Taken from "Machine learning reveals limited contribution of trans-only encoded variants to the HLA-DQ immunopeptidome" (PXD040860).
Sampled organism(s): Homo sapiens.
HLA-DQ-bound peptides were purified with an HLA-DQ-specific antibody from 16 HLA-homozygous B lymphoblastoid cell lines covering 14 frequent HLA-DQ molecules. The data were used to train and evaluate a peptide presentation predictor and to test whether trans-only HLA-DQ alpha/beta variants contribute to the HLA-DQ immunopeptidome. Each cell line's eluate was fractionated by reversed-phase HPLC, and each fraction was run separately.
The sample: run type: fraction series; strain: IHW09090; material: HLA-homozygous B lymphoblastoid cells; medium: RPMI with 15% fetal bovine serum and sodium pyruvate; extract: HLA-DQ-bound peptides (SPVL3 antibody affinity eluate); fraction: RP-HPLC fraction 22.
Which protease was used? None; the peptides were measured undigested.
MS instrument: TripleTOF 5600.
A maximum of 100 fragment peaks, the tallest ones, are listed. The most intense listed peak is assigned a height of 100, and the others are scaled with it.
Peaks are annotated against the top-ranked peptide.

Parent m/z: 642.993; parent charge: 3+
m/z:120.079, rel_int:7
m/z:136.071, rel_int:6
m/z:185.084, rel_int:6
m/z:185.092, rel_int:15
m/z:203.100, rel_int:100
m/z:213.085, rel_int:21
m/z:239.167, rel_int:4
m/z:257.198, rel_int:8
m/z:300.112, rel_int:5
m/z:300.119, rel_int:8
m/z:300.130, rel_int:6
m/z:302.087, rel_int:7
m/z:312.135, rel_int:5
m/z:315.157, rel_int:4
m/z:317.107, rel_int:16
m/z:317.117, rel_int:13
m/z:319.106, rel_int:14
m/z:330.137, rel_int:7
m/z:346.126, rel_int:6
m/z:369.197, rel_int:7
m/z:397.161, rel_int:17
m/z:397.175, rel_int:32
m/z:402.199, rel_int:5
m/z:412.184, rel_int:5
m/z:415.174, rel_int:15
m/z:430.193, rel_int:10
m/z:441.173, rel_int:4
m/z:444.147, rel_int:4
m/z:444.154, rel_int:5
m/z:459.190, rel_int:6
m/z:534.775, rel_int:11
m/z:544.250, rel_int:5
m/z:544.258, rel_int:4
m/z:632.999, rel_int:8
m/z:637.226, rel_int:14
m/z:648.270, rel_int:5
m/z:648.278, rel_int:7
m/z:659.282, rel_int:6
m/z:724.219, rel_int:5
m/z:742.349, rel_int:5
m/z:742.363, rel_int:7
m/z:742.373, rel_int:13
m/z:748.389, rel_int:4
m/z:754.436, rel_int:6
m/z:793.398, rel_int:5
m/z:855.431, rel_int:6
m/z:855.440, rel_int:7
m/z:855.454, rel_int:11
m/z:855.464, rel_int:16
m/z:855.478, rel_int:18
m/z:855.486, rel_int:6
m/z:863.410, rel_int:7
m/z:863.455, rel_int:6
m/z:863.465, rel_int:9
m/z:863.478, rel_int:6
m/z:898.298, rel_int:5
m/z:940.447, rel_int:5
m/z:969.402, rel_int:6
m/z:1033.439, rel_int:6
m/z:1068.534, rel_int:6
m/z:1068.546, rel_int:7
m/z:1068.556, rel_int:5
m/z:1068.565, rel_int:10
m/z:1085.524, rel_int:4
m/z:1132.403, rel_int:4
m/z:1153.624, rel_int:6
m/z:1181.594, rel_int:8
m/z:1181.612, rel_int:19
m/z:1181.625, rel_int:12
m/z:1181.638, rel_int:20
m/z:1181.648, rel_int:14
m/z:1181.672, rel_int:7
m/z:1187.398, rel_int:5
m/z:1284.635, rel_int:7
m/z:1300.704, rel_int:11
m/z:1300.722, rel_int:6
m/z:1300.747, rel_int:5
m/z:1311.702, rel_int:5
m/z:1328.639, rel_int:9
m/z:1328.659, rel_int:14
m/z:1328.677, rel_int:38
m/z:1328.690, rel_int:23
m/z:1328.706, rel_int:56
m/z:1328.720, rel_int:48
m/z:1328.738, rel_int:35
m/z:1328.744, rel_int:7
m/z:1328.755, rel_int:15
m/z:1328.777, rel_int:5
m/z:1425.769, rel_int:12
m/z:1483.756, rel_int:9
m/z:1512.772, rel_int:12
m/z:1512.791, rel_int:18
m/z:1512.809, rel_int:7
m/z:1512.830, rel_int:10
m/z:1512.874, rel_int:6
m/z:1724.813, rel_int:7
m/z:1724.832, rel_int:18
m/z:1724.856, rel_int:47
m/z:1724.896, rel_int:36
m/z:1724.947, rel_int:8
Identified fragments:
* 203.10 = y2
* 754.44 = b6
* 1068.55 = b9
* 534.78 = b9++
* 1181.63 = b10
* 1328.71 = b11
* 1425.77 = b12
* 1512.79 = b13
* 1724.86 = b15
* 185.09 = y2-H2O
* 300.12 = y3-H2O
* 397.18 = y4-H2O
* 369.20 = b6-NH3++
* 748.39 = b13-NH3++
* 1300.70 = a11
* 120.08 = Imm-F
Suggested sequence: KFLLDHQGELFPSPDPS (prob. 90%)
Mods: none
Monoisotopic mass: 1925.9523 Da
Matched intensity: 30%
Source protein: Rho GTPase-activating protein 1 (ARHGAP1, Q07960)
Protein positions: 421-437
Precursor neutral mass: 1925.957 Da
Residues the ladder does not order: K1-H6, Q7-E9, P14-D15, P16-S17